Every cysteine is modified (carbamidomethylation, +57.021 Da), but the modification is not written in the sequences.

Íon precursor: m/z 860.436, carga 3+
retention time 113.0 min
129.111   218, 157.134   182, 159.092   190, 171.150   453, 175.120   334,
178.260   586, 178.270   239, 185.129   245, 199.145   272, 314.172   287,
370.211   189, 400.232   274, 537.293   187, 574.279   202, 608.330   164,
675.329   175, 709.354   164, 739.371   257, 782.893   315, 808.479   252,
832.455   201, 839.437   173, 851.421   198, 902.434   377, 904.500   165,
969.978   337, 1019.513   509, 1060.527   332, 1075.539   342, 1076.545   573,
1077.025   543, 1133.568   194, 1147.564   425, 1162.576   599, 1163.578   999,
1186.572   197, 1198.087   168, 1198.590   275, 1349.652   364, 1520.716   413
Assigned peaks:
175.120 y1 +R
400.232 y4 +PAG
537.293 y5 +H
608.330 y6 +A
739.371 y7 +M
902.434 y8 +Y
969.978 y17²⁺
1019.513 y18²⁺ +V
1077.025 y19²⁺ +D
1133.568 y20²⁺ +I
1198.087 y21²⁺ +E
185.129 b2 +LA
314.172 b3 +E
709.354 b13²⁺
782.893 b14²⁺ +F
839.437 b15²⁺ +I
157.134 a2
1198.590 y21²⁺ isotope
Match: LAEIDVGHRPEAEFIYMAHPAGR
Confidence: high, 99%
Mods: none | Monoisotopic mass: 2578.2751 Da | Bonds covered: 13 of 22 | Taxon: Rhizobium etli | Measured neutral mass: 2578.286 Da | Residues the ladder does not order: L1-A2, G7-E13, P20-G22

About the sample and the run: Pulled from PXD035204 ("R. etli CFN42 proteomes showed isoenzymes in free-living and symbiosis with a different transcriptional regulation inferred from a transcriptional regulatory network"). Material from Rhizobium etli CFN 42 was analysed. The sample: strain: CFN42; material: bacteroids from root nodules; setting: symbiosis with Phaseolus vulgaris; time: 18 days post-inoculation. Proteolysis was carried out with trypsin. Instrument: LTQ (fragmentation by HCD).